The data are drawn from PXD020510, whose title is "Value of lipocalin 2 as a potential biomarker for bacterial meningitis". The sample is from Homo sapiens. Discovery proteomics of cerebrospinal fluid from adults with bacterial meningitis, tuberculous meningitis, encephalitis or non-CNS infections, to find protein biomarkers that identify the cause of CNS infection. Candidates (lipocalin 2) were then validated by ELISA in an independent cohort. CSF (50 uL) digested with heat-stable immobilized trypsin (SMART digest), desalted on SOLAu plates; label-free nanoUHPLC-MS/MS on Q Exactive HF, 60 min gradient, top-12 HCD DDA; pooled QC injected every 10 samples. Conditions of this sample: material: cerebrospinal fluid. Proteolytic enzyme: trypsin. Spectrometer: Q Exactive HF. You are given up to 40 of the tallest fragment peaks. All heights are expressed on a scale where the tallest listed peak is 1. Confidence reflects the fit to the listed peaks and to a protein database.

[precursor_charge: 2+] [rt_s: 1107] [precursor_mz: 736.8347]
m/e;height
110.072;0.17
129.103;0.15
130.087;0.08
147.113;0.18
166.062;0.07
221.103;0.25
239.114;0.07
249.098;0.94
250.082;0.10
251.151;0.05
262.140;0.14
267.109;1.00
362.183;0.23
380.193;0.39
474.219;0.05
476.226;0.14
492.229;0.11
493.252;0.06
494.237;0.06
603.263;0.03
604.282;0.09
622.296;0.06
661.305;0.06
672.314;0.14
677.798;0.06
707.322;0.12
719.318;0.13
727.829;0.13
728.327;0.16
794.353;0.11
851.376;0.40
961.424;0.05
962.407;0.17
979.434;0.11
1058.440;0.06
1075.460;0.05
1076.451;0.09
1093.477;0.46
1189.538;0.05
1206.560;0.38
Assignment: EHLNQGSSQETDK [firm, 99%]
PTMs: none; Elemental formula: C58H93N19O26; Calculated mass: 1471.6539 Da; Mass error: +0.6 ppm; Intensity explained: 91%; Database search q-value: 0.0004; Organism: Homo sapiens; Observed mass: 1471.655 Da
Ion assignments: 267.11 = b(2), 249.10 = b(2)-H2O, 1093.48 = y(10), 851.38 = y(8), 380.19 = b(3), 1206.56 = y(11), 362.18 = b(3)-H2O, 147.11 = y(1), 110.07 = Imm-H, 962.41 = y(9)-NH3, 728.33 = precursor-NH3²⁺, 129.10 = y(1)-H2O, 262.14 = y(2), 476.23 = b(4)-H2O, 672.31 = y(12)²⁺, 727.83 = precursor-H2O²⁺, 707.32 = y(6), 979.43 = y(9), 794.35 = y(7), 492.23 = y(4), 1076.45 = y(10)-NH3, 604.28 = b(5)-H2O, 130.09 = y(1)-NH3, 239.11 = a(2), 494.24 = b(4), 493.25 = int. HLNQ, 661.31 = b(6)-H2O, 622.30 = b(5), 251.15 = int. HL, 961.42 = y(9)-H2O, 1189.54 = y(11)-NH3, 1075.46 = y(10)-H2O, 474.22 = y(4)-H2O, 603.26 = y(5)-NH3